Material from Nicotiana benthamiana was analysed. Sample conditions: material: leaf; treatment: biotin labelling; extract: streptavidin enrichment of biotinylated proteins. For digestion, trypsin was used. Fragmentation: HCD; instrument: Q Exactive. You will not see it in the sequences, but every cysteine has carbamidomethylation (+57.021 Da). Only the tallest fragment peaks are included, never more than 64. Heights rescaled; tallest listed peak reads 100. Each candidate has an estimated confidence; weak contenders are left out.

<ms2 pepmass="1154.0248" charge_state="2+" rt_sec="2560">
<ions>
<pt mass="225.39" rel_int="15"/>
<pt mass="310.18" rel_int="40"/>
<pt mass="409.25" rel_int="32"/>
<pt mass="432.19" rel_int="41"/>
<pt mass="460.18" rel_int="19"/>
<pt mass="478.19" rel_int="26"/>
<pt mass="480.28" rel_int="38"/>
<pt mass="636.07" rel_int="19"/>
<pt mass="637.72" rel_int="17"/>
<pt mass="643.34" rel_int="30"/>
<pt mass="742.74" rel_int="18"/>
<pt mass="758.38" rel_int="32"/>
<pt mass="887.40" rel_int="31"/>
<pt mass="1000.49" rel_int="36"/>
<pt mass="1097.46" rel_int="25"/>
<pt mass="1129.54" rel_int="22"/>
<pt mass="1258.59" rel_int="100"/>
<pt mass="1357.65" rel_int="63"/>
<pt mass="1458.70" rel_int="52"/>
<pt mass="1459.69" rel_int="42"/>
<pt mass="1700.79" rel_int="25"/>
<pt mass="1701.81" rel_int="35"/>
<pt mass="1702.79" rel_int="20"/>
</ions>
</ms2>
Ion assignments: 310.18 y2 +YK, 409.25 y3 +V, 480.28 y4 +A, 643.34 y5 +Y, 758.38 y6 +D, 887.40 y7 +E, 1000.49 y8 +L, 1129.54 y9 +E, 1258.59 y10 +E, 1357.65 y11 +V, 1458.70 y12 +T, 1700.79 y14 +NQ, 478.19 b5, 460.18 b5-H2O, 1701.81 y14 isotope
First choice: ESGGFENQTVEELEDYAVYK (0.90)
Elemental formula: C101H147N23O39
Error: +5.4 ppm
Bond coverage: 13 of 19
Precursor neutral mass: 2306.035 Da